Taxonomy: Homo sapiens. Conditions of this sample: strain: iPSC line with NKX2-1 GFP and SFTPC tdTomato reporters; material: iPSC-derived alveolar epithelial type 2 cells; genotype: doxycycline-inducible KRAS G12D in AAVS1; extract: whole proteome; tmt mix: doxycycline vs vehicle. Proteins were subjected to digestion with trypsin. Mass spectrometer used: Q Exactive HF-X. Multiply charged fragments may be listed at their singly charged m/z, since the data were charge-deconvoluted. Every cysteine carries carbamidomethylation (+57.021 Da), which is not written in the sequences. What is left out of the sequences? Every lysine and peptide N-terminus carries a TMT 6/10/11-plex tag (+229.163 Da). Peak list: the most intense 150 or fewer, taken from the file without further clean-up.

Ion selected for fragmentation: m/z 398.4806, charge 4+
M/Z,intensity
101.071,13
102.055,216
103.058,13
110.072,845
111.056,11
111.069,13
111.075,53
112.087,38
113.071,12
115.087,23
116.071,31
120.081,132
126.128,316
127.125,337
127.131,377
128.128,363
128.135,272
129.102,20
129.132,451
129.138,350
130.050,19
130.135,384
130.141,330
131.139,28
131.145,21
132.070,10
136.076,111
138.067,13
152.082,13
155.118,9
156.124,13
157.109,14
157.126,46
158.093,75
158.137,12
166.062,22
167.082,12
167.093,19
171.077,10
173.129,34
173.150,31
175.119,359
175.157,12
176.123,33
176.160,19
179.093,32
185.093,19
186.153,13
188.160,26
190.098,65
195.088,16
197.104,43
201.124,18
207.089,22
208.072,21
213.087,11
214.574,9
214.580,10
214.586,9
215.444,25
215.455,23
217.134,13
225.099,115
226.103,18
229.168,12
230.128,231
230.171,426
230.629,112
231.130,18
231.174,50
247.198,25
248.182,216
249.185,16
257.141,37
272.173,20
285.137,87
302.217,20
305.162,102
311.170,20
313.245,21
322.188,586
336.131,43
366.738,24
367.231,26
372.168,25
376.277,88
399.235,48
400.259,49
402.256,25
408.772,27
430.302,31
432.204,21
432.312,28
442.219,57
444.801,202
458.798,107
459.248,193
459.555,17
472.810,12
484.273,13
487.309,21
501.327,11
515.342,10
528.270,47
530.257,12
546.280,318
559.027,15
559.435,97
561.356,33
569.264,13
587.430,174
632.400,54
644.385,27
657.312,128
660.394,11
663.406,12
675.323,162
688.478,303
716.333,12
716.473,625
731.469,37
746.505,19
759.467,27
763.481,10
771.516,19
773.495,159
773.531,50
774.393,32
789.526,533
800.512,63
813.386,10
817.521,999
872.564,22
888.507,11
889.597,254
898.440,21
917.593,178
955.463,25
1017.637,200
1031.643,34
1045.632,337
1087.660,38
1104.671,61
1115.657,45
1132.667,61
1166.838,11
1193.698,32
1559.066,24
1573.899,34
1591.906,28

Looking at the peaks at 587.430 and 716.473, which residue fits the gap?
Measured gap 129.043 versus residue mass 129.043: a match to glutamate (E).

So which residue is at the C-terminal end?
Arginine (R)

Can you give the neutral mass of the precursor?
1589.893 Da, which is the difference m/z − 1.00728 multiplied by 4.

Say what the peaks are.
175.119 y1 +R, 322.188 y2 +F, 459.248 y3 +H, 230.128 y3++, 546.280 y4 +S, 675.323 y5 +E, 774.393 y6 +V, 587.430 b1 +K, 716.473 b2 +E, 817.521 b3 +T, 458.798 b4++ +V, 1045.632 b5 +E, 1132.667 b6 +S, 157.109 y1-H2O, 158.093 y1-NH3, 305.162 y2-NH3, 442.219 y3-NH3, 528.270 y4-H2O, 657.312 y5-H2O, 400.259 b3-H2O++, 559.435 a1, 688.478 a2, 789.526 a3, 1017.637 a5, 1104.671 a6, 173.129 internal TV-CO, 197.104 internal SH-CO, 201.124 internal TV, 207.089 internal SH-H2O, 225.099 internal SH, 257.141 internal HF-CO, 285.137 internal HF, 372.168 internal SHF, 102.055 immonium E, 110.072 immonium H, 112.087 immonium R-NH3, 120.081 immonium F, 230.171 cleaved tag, 126.128 reporter ion, 127.125 reporter ion, 127.131 reporter ion, 128.128 reporter ion, 128.135 reporter ion, 129.132 reporter ion, 129.138 reporter ion, 130.135 reporter ion, 130.141 reporter ion, 131.139 reporter ion, 131.145 reporter ion, 103.058 immonium E isotope, 111.075 immonium H isotope, 176.123 y1 isotope, 226.103 internal SH isotope, 230.629 y3++ isotope, 231.130 y3++ 2nd isotope, 231.174 cleaved tag isotope

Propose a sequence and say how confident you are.
KETVESHFR - confident, 99%